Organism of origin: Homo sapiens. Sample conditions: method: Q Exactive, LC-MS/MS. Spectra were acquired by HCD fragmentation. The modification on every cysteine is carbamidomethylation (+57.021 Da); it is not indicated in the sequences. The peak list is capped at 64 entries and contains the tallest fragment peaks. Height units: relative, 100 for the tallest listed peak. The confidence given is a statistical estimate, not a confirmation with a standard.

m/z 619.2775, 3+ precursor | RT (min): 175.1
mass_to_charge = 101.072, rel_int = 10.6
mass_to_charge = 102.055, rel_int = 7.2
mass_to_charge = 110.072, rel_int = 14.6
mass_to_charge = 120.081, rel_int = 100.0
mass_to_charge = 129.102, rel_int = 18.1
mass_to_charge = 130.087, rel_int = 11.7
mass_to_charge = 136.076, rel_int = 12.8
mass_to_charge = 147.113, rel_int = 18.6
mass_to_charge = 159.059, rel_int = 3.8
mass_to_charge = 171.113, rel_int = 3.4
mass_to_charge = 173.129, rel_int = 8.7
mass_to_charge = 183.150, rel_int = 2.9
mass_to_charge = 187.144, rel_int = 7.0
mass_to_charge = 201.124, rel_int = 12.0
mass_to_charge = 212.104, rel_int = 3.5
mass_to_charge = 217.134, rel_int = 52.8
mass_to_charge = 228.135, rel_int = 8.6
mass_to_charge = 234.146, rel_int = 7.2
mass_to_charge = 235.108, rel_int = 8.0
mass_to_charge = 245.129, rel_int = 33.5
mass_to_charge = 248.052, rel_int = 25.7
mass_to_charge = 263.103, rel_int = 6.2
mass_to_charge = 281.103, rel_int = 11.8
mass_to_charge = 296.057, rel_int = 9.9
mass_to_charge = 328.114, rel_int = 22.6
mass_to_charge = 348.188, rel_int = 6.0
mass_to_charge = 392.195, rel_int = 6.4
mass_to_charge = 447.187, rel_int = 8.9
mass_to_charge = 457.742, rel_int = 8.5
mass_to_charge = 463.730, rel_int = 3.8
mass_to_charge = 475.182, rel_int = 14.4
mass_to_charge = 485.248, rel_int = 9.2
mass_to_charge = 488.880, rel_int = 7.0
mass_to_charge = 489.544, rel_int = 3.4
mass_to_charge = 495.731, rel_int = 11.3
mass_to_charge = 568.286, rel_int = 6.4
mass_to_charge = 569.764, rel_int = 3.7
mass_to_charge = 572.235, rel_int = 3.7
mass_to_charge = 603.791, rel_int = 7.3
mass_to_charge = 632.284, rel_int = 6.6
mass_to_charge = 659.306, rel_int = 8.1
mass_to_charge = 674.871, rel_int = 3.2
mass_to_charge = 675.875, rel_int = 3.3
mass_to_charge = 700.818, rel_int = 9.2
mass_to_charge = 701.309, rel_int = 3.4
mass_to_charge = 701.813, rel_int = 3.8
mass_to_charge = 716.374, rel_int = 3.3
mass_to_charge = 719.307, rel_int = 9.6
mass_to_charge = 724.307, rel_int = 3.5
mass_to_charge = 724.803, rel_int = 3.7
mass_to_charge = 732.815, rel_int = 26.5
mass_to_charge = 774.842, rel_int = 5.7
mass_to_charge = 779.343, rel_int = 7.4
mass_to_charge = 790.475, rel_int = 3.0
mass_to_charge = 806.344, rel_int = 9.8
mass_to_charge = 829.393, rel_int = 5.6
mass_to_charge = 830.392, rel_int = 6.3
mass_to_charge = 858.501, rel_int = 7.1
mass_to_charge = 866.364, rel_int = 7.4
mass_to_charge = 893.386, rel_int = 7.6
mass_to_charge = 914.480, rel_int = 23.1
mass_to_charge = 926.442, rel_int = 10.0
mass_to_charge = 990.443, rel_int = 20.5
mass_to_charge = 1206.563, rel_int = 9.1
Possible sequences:
1) FPFPDDFPNFM[Oxidation]HNSK [99%]
Formula: C87H114N20O24S; Calculated mass: 1854.8036 Da; Precursor mass error: +3.8 ppm; Intensity explained: 68%; Protein's organism: Homo sapiens; Observed mass: 1854.811 Da; Residues the ladder does not order: F1-P2, P4-D6
Marked peaks: 110.072 [immonium H], 120.081 [immonium F], 129.102 [y1-H2O], 130.087 [y1-NH3], 147.113 [y1], 212.104 [int. PN], 217.134 [a2], 234.146 [y2], 235.108 [int. DF-CO], 245.129 [b2], 263.103 [int. DF], 328.114 [int. PDD], 348.188 [y3], 392.195 [b3], 463.730 [y8-CH4SO 2+], 475.182 [int. FPDD], 485.248 [y4], 488.880 [y12 3+], 495.731 [y8 2+], 568.286 [y5-CH4SO], 572.235 [int. PFPDD], 632.284 [y5], 700.818 [y12-CH4SO 2+], 719.307 [b6], 724.307 [y12-NH3 2+], 724.803 [y12-NH3 2+ 13C], 732.815 [y12 2+], 779.343 [y6], 806.344 [y13 2+], 829.393 [y7-CH4SO], 866.364 [b7], 893.386 [y7], 926.442 [y8-CH4SO], 990.443 [y8]